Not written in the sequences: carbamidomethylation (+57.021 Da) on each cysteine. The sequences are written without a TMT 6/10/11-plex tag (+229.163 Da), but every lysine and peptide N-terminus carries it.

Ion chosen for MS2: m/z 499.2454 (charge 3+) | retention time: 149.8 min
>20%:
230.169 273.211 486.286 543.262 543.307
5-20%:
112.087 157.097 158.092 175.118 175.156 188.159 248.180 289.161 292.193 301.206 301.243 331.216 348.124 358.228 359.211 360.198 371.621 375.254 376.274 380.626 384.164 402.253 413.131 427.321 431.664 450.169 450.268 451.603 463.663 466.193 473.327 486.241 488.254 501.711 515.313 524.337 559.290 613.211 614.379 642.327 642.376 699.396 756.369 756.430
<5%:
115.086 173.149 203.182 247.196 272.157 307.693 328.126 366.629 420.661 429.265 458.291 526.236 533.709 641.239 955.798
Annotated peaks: y1+ +R at 175.118; y3+ +GG at 289.161; y4+ +A at 360.198; y7+ +GGS[+79.9663] at 641.239; b2+ +GA at 358.228; b3+ +Q at 486.286; b4+ +G at 543.307; b5+ +V at 642.376; b6+ +G at 699.396; y1-NH3+ at 158.092; y6-H3PO4+ at 486.241; y7-H3PO4+ at 543.262; y8-H3PO4+ at 642.327; y10-H3PO4+ at 756.369; a3+ at 458.291; a4+ at 515.313; a5+ at 614.379; imm R-NH3 at 112.087; intact tag at 230.169
Candidate: GAQGVGGVGGS[+79.9663]AGGR
Estimated probability: 99%
Not ruled out: none close
PTMs: phosphorylation on S11
Molecular formula: C54[13C]4H100N20[15N]O23P
Mass error: +0.0 ppm
Explained intensity: 52%
Bond coverage: 9 of 14
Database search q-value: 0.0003
Protein match: Flagellar associated protein (CHLRE_12g518050v5, A0A2K3D3W4)
Precursor neutral mass: 1494.714 Da

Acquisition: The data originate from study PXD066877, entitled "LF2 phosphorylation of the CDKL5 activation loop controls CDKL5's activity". Sample organism: Chlamydomonas reinhardtii. Sample conditions: method: TMT 6-plex, Q Exactive Plus. Protease: trypsin. Ion dissociation was performed by HCD.